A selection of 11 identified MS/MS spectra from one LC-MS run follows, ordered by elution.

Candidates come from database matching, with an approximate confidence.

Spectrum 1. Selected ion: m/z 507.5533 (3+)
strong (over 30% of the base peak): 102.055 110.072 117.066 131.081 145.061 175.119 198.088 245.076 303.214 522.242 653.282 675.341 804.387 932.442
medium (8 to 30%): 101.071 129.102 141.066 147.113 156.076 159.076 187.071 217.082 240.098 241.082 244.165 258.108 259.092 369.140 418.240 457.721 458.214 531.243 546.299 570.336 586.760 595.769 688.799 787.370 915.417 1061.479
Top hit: GSADEEQEEQDKR - confident
Peak assignments: 101.071 -> immonium Q, 102.055 -> immonium E, 117.066 -> a2, 131.081 -> int SA-CO, 141.066 -> int SA-H2O, 145.061 -> b2, 159.076 -> int SA, 175.119 -> y1, 187.071 -> int AD, 198.088 -> b3-H2O, 217.082 -> int DE-CO, 240.098 -> int EQ-H2O, 241.082 -> int EE-H2O, 245.076 -> int DE, 258.108 -> int EQ, 259.092 -> int EE, 303.214 -> y2, 418.240 -> y3, 457.721 -> y7-H2O^2, 458.214 -> y7-NH3^2, 522.242 -> y8-H2O^2, 531.243 -> y8^2, 546.299 -> y4, 586.760 -> y9-H2O^2, 595.769 -> y9^2, 653.282 -> y10^2, 675.341 -> y5, 688.799 -> y11^2, 804.387 -> y6, 915.417 -> y7-NH3, 932.442 -> y7, 1061.479 -> y8

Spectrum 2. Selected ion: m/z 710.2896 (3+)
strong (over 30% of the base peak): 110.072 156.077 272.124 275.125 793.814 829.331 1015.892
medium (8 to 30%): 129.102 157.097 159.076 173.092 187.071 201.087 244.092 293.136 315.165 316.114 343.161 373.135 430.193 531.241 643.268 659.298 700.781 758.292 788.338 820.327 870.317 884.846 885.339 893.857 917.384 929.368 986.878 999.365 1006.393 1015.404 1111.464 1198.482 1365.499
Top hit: VGDAEAADDSSGHEEQTHHH - confident
Peak assignments: 110.072 -> immonium H, 129.102 -> a2, 156.077 -> y1, 157.097 -> b2, 159.076 -> int DA-CO, 173.092 -> int AE-CO, 187.071 -> int DA, 201.087 -> int AE, 244.092 -> int GDA, 272.124 -> b3, 275.125 -> y2-H2O, 293.136 -> y2, 315.165 -> a4, 316.114 -> int DAE, 343.161 -> b4, 373.135 -> int GDAE, 430.193 -> y3, 531.241 -> y4, 643.268 -> y11^2, 659.298 -> y5, 700.781 -> y12^2, 758.292 -> y13^2, 788.338 -> y6, 793.814 -> y14^2, 820.327 -> y15-H2O^2, 829.331 -> y15^2, 884.846 -> y16-H2O^2, 885.339 -> y16-NH3^2, 893.857 -> y16^2, 917.384 -> y7, 929.368 -> y17^2, 986.878 -> y18^2, 1006.393 -> y19-H2O^2, 1015.404 -> y19^2, 1111.464 -> y9

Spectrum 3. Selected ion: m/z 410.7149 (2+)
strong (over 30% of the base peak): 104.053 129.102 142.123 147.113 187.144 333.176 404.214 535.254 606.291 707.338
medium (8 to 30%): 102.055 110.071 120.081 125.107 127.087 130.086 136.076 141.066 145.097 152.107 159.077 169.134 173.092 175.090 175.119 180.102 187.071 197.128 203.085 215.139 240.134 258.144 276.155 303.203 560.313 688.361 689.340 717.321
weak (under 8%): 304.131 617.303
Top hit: LTAMAGEK - confident
Peak assignments: 102.055 -> immonium E, 104.053 -> immonium M, 129.102 -> y1-H2O, 130.086 -> y1-NH3, 145.097 -> int TA-CO, 147.113 -> y1, 159.077 -> int GE-CO, 173.092 -> int TA, 175.090 -> int AM-CO, 187.071 -> int GE, 187.144 -> a2, 197.128 -> b2-H2O, 203.085 -> int AM, 215.139 -> b2, 258.144 -> y2-H2O, 276.155 -> y2, 304.131 -> int TAM, 333.176 -> y3, 404.214 -> y4, 535.254 -> y5, 606.291 -> y6, 707.338 -> y7

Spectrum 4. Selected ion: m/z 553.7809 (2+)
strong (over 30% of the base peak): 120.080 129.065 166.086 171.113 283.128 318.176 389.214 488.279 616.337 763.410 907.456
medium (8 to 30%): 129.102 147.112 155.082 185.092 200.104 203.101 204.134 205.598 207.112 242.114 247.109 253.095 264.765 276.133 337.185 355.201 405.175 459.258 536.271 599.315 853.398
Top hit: AGAGSFQVANGK - confident
Peak assignments: 120.080 -> immonium F, 129.065 -> b2, 129.102 -> y1-H2O, 147.112 -> y1, 171.113 -> int VA, 200.104 -> b3, 204.134 -> y2, 276.133 -> int FQ, 318.176 -> y3, 389.214 -> y4, 488.279 -> y5, 599.315 -> y6-NH3, 616.337 -> y6, 763.410 -> y7, 907.456 -> y9

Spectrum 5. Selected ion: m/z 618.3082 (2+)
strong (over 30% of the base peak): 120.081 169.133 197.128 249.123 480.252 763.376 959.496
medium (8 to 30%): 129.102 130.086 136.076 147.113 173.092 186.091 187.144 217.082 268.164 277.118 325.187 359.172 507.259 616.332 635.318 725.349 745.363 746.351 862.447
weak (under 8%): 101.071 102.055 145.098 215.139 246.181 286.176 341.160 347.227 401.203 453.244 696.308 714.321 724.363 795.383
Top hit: FEPVQQC(+57.02)TVK - confident
Peak assignments: 101.071 -> immonium Q, 102.055 -> immonium E, 120.081 -> immonium F, 129.102 -> y1-H2O, 130.086 -> y1-NH3, 147.113 -> y1, 169.133 -> int PV-CO, 197.128 -> int PV, 246.181 -> y2, 249.123 -> a2, 277.118 -> b2, 325.187 -> int PVQ, 347.227 -> y3, 453.244 -> int PVQQ, 480.252 -> y8^2, 507.259 -> y4, 635.318 -> y5, 714.321 -> int PVQQC(+57.02)T, 745.363 -> y6-H2O, 746.351 -> y6-NH3, 763.376 -> y6, 862.447 -> y7, 959.496 -> y8

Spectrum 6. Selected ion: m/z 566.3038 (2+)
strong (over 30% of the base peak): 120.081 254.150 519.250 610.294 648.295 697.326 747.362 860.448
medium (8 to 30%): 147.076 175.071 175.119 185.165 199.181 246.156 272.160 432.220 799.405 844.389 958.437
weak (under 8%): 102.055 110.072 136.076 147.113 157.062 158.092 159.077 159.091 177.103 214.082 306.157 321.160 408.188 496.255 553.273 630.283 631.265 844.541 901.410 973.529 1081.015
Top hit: ASIIVESGEAR - confident
Peak assignments: 102.055 -> immonium E, 158.092 -> y1-NH3, 159.077 -> b2, 175.119 -> y1, 246.156 -> y2, 254.150 -> b3-H2O, 272.160 -> b3, 432.220 -> y4, 519.250 -> y5, 630.283 -> y6-H2O, 631.265 -> y6-NH3, 648.295 -> y6, 747.362 -> y7, 860.448 -> y8, 973.529 -> y9

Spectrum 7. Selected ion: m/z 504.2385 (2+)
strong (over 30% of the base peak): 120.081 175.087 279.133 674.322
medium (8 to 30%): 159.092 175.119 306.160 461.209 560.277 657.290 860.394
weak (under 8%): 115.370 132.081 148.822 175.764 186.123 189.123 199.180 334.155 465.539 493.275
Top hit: FWNVNGDR - confident
Peak assignments: 120.081 -> immonium F, 159.092 -> immonium W, 175.119 -> y1, 306.160 -> a2, 334.155 -> b2, 461.209 -> y4, 560.277 -> y5, 657.290 -> y6-NH3, 674.322 -> y6, 860.394 -> y7

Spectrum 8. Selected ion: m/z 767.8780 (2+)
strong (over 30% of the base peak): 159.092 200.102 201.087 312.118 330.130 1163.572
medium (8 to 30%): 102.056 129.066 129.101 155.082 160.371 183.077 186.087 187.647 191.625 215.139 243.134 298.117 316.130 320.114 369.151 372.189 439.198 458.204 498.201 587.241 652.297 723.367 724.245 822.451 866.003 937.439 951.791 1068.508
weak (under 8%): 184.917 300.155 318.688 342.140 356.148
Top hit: AGAATPEDVGAYVASR - probable
Peak assignments: 102.056 -> immonium E, 129.066 -> b2, 200.102 -> b3, 372.189 -> b5, 723.367 -> y7, 822.451 -> y8, 1163.572 -> y11

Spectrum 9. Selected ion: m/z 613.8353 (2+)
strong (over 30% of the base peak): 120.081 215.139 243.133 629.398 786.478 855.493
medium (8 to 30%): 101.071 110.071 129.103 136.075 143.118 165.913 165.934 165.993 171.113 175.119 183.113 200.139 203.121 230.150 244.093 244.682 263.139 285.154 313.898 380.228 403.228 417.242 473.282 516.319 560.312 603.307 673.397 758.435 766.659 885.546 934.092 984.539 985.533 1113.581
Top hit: LEEPELIVER - confident
Peak assignments: 175.119 -> y1, 215.139 -> a2, 243.133 -> b2, 403.228 -> y3, 516.319 -> y4, 629.398 -> y5, 758.435 -> y6, 855.493 -> y7, 984.539 -> y8, 1113.581 -> y9

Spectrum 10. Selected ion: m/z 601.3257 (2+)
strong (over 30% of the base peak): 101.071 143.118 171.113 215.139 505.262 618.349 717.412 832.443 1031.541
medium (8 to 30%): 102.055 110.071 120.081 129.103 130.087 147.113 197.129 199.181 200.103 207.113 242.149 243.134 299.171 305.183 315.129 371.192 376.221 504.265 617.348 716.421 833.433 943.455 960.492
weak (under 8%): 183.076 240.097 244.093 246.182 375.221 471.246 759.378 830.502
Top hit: GIAQDVLEASAK - confident
Peak assignments: 101.071 -> immonium Q, 102.055 -> immonium E, 129.103 -> y1-H2O, 130.087 -> y1-NH3, 143.118 -> a2, 147.113 -> y1, 171.113 -> b2, 200.103 -> int AQ, 215.139 -> int LE-CO, 242.149 -> b3, 243.134 -> int LE, 244.093 -> int QD, 305.183 -> y3, 315.129 -> int AQD, 376.221 -> y4, 505.262 -> y5, 618.349 -> y6, 717.412 -> y7, 832.443 -> y8, 943.455 -> y9-NH3, 960.492 -> y9, 1031.541 -> y10

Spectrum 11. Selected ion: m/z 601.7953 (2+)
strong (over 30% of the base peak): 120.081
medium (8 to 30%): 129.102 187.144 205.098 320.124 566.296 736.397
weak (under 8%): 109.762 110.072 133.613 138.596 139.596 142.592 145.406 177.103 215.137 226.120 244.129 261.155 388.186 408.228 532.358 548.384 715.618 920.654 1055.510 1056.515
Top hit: FGDFGIGTFNK - confident
Peak assignments: 120.081 -> immonium F, 129.102 -> y1-H2O, 177.103 -> a2, 205.098 -> b2, 244.129 -> y2-NH3, 261.155 -> y2, 320.124 -> b3, 408.228 -> y3, 566.296 -> y5, 736.397 -> y7, 1055.510 -> y10, 1056.515 -> y10+i

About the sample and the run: The sample was obtained from Bacillus amyloliquefaciens. Shotgun proteomic profiling of the secreted proteins of the biocontrol strain Bacillus amyloliquefaciens Ba168 to identify antimicrobial proteins active against apple blue mold (Penicillium expansum). A single culture supernatant protein sample was analysed; no comparative groups. Enzyme: trypsin. The spectra were recorded on Q Exactive.